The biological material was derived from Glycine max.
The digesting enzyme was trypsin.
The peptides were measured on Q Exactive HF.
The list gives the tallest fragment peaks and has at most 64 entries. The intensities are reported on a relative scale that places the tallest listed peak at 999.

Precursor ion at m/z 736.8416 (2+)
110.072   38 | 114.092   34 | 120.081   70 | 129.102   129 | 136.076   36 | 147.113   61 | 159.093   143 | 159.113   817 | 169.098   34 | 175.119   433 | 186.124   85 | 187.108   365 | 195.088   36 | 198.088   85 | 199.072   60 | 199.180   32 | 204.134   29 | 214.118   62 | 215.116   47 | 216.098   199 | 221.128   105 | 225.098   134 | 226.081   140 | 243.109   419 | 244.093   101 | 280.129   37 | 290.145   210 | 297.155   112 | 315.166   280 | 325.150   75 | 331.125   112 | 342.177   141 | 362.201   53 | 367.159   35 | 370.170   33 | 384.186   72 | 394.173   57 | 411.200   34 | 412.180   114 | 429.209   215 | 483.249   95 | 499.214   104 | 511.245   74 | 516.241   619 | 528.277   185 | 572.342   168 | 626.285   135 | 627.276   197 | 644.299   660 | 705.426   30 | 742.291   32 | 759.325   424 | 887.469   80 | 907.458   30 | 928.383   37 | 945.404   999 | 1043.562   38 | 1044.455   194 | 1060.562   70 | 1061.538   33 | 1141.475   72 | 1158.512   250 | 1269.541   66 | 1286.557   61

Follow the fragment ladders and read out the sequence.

The precursor's neutral mass is 1471.669 Da, given m/z 736.8416 and charge 2+.

Take water plus a proton (19.018) as the start and read the y series from the C-terminus:
y1 175.119: +156.101 = R
y2 290.145: +115.026 = D
y4 516.241: +226.096 = perhaps E + P (order unknown)
y5 644.299: +128.058 = Q
y6 759.325: +115.026 = D
y7 945.404: +186.079 = W
y9 1158.512: +213.108 = perhaps G + R, or N + V (order unknown)
Taking the last y ion from MH+ leaves 314.16 = perhaps K + W (order unknown)

Reading the b ions from the N-terminus, with a proton (1.007) as the start:
b2 187.108: +186.101 = perhaps S + V (order unknown)
b3 315.166: +128.058 = Q
b4 429.209: +114.043 = N
b5 528.277: +99.068 = V

Result: (186.101 Da)QNVWDQ(226.096 Da)DR, incomplete where a mass is shown.

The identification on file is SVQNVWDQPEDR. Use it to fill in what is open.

186.101 = SV (calculated 186.100)
226.096 = PE (calculated 226.095)
The peptide's calculated mass is 1471.669 Da.

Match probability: 99%
Assigned peaks: [(159.09, "imm(W)"), (159.11, "a2"), (169.10, "b2-H2O"), (175.12, "y1"), (186.12, "int(NV-CO)"), (187.11, "b2"), (214.12, "int(NV)"), (215.12, "int(QN-CO)"), (216.10, "int(DQ-CO)"), (243.11, "int(QN)"), (244.09, "int(DQ)"), (290.15, "y2"), (297.16, "b3-H2O"), (315.17, "b3"), (342.18, "int(VQN)"), (411.20, "b4-H2O"), (412.18, "b4-NH3"), (429.21, "b4"), (499.21, "y4-NH3"), (516.24, "y4"), (528.28, "b5"), (626.29, "y5-H2O"), (627.28, "y5-NH3"), (644.30, "y5"), (759.33, "y6"), (928.38, "y7-NH3"), (945.40, "y7"), (1158.51, "y9"), (1269.54, "y10-NH3")]